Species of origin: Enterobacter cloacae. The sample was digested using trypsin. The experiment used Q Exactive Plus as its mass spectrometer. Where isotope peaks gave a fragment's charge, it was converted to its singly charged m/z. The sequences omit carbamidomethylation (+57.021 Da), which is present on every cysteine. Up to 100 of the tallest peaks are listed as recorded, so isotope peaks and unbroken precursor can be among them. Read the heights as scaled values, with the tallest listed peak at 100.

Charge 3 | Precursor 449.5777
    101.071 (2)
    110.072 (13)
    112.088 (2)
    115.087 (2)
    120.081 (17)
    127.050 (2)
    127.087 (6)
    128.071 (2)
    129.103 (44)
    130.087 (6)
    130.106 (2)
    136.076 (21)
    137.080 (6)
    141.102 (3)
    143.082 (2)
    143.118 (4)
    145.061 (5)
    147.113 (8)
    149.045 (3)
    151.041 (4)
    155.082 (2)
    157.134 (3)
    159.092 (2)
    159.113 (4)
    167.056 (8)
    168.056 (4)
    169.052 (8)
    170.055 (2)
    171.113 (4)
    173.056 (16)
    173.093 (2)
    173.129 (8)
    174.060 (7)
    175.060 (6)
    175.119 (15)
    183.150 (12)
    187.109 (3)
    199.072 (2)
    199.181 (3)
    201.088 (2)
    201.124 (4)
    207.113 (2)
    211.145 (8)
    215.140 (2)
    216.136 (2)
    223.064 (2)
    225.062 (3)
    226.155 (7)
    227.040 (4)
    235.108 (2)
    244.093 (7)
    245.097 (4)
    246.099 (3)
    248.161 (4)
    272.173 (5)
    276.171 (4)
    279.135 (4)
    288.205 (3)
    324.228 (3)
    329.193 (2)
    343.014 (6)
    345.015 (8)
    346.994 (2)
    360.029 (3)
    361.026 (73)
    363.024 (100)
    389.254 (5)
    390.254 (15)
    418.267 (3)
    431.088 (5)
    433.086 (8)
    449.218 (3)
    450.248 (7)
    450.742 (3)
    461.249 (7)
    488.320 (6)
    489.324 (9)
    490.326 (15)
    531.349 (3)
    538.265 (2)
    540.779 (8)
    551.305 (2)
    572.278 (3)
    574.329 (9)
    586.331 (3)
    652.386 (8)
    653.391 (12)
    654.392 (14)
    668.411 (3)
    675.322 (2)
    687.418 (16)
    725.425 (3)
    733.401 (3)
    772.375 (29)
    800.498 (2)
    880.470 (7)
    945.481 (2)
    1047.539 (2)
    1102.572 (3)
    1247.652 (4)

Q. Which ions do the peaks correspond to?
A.
175.119 → y1+ +R
538.265 → y4+ +FTD
675.322 → y5+ +H
772.375 → y6+ +P
1047.539 → y8+ +FK
1247.652 → y10+ +SL
187.109 → b2+ +VS
159.113 → a2+
110.072 → immonium H
112.088 → immonium R-NH3
120.081 → immonium F

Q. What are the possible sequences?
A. VSLFKPHFTDR
Posterior probability: 99%

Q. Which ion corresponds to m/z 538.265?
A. m/z 538.265 is due to y4+, that is, the last 4 residues (FTDR), charge 1+.

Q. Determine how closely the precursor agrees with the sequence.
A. Theoretical m/z 449.5787; mass error -2.2 ppm.

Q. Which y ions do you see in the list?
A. y1, y4, y5, y6, y8 and y10.